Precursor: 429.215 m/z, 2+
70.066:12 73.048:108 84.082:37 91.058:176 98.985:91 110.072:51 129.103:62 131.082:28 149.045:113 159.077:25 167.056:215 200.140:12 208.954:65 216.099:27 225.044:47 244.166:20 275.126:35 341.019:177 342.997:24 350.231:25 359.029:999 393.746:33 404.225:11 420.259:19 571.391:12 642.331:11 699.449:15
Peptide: SQTHTQR
Certainty: 0.85
Other candidates: none
PTMs: none
Calculated mass: 856.4151 Da
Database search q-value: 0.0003
Precursor neutral mass: 856.415 Da
Stretches of unproven order: S1-Q2, T3-H4, T5-R7
Ions assigned: H immonium = 110.072 | b2 = 216.099 | y3 = 404.225 | y5 = 642.331

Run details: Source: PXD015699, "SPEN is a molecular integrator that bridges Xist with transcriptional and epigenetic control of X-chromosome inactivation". The material is from Mus musculus. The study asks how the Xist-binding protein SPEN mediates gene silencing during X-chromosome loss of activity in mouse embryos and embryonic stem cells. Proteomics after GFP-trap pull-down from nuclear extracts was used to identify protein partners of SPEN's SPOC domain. The sample: material: nuclear extract; extract: GFP-trap immunoprecipitate. Enzyme used for proteolysis: trypsin. Instrument used: Q Exactive HF-X. Fragmentation used: HCD.